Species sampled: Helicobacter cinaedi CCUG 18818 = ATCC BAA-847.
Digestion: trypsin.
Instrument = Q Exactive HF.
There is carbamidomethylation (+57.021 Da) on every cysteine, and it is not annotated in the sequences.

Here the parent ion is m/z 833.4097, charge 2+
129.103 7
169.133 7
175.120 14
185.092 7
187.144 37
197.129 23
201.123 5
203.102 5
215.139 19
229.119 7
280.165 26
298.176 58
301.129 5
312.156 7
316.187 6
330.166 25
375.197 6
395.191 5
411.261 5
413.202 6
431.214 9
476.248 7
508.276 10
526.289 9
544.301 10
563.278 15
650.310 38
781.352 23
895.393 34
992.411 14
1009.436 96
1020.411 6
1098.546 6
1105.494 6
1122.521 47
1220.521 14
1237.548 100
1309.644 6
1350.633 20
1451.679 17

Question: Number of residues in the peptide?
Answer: A total of 15 residues.

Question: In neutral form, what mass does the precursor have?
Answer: The expression (m/z − 1.00728) × 2 evaluates to 1664.805 Da.

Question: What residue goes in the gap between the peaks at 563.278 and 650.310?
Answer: For a gap of 87.032, the match is serine (S), with residue mass 87.032.

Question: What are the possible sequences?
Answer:
1. LTTIDINNMSSTAER (confidence 99%)

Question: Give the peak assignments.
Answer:
* 175.120 = y1
* 185.092 = internal-TT-H2O
* 187.144 = a2
* 197.129 = b2-H2O
* 201.123 = internal-ID-CO
* 203.102 = internal-TT
* 215.139 = b2
* 229.119 = internal-ID
* 298.176 = b3-H2O
* 312.156 = internal-TID-H2O
* 316.187 = b3
* 330.166 = internal-TID
* 375.197 = y3
* 411.261 = b4-H2O
* 431.214 = internal-TTID
* 476.248 = y4
* 526.289 = b5-H2O
* 544.301 = b5
* 563.278 = y5
* 650.310 = y6
* 781.352 = y7
* 895.393 = y8
* 992.411 = y9-NH3
* 1009.436 = y9
* 1105.494 = y10-NH3
* 1122.521 = y10
* 1220.521 = y11-NH3
* 1237.548 = y11
* 1350.633 = y12
* 1451.679 = y13

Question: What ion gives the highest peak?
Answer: What appears at m/z 1237.548 is y11, namely the last 11 residues (DINNMSSTAER), charge 1+.

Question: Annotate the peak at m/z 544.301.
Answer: Peak m/z 544.301 -> b5: the first 5 residues (LTTID), charge 1+.

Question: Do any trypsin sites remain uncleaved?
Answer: Count: 0.

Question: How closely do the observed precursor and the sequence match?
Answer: Computed m/z 833.4093, giving +0.5 ppm error.